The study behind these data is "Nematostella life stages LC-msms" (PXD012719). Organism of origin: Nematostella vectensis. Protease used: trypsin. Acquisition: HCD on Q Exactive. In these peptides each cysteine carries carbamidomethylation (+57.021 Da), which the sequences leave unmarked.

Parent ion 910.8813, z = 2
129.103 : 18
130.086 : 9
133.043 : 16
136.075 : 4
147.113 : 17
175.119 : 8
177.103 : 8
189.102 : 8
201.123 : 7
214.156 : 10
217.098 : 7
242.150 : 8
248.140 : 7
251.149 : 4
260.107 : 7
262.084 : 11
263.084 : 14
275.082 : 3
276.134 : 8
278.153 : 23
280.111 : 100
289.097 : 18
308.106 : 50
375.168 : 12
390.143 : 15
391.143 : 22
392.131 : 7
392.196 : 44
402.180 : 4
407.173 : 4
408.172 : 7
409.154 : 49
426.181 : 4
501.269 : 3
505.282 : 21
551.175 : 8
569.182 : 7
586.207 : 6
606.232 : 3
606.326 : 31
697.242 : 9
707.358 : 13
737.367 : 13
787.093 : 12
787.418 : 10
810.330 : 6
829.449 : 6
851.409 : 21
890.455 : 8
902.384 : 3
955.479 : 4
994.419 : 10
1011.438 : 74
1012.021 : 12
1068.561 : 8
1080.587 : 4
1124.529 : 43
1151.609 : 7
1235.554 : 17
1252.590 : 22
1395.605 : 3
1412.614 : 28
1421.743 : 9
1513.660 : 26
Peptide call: CFTCQICNMTLNMK (confidence 0.99)
Mass error: -3.7 ppm
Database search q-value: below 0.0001
Residues whose order the peaks leave open: C1-F2
Peaks accounted for:
m/z 129.103: y1-H2O
m/z 130.086: y1-NH3
m/z 133.043: a1
m/z 147.113: y1
m/z 214.156: internal-QI-CO
m/z 242.150: internal-QI
m/z 262.084: internal-TC
m/z 275.082: internal-CN
m/z 278.153: y2
m/z 280.111: a2
m/z 289.097: internal-CQ
m/z 308.106: b2
m/z 375.168: y3-NH3
m/z 390.143: internal-TCQ
m/z 391.143: b3-H2O
m/z 392.196: y3
m/z 402.180: internal-CQI
m/z 409.154: b3
m/z 505.282: y4
m/z 551.175: b4-H2O
m/z 569.182: b4
m/z 606.326: y5
m/z 697.242: b5
m/z 737.367: y6
m/z 810.330: b6
m/z 851.409: y7
m/z 994.419: y8-NH3
m/z 1011.438: y8
m/z 1124.529: y9
m/z 1235.554: y10-NH3
m/z 1252.590: y10
m/z 1412.614: y11
m/z 1513.660: y12